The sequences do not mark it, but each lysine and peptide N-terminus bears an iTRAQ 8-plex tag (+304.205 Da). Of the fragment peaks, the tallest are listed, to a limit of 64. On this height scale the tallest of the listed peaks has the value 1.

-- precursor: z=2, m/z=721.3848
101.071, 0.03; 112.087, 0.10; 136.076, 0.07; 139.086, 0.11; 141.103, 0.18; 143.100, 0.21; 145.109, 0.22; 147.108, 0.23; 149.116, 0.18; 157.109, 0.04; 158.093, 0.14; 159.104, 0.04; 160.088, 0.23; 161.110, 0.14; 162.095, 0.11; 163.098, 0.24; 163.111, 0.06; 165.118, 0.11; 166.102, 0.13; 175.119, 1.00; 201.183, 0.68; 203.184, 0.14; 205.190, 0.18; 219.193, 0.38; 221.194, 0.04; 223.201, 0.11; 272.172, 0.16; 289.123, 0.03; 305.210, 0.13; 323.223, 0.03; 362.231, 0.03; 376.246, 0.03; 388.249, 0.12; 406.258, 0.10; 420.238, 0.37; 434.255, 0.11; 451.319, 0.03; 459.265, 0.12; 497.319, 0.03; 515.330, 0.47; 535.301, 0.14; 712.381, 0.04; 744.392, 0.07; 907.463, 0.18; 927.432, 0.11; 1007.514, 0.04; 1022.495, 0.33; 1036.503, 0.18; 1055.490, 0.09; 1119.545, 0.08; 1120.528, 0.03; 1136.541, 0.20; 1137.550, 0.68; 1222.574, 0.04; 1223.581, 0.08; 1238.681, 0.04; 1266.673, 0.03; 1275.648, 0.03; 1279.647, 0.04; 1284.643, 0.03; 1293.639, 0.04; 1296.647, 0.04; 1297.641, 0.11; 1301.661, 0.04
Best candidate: TEYNDQLVR
Conf.: 0.99
PTMs: only the fixed ones
Elemental formula: C55[13C]7H100N17[15N]O21
Monoisotopic mass: 1440.7516 Da
Error: +2.4 ppm
Matched intensity: 31%
Source protein: Carnitine O-palmitoyltransferase 2, mitochondrial (A0A3Q1G4W2)
Location: 153-161
Protein's organism: Acanthochromis polyacanthus
Neutral mass: 1440.755 Da
Interpreted peaks: 101.071 [Imm-Q]; 112.087 [Imm-R-NH3]; 136.076 [Imm-Y]; 157.109 [y(1)-H2O]; 158.093 [y(1)-NH3]; 175.119 [y(1)]; 305.210 [cleaved tag]; 406.258 [b(1)]; 497.319 [y(4)-H2O]; 515.330 [y(4)]; 535.301 [b(2)]; 712.381 [parent-H2O²⁺]; 744.392 [y(6)]; 907.463 [y(7)]; 927.432 [b(5)]; 1036.503 [y(8)]; 1055.490 [b(6)]

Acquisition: Sample from Acanthochromis polyacanthus. Conditions of this sample: material: whole brain; time: juvenile, 5 weeks old; extract: protein, tryptic peptides, SCX fractionated; mixed channels: control and elevated CO2 (short-term, long-term, inter-generational) for sensitive and tolerant parental phenotypes. Digestion: trypsin. Spectrometer: Q Exactive HF.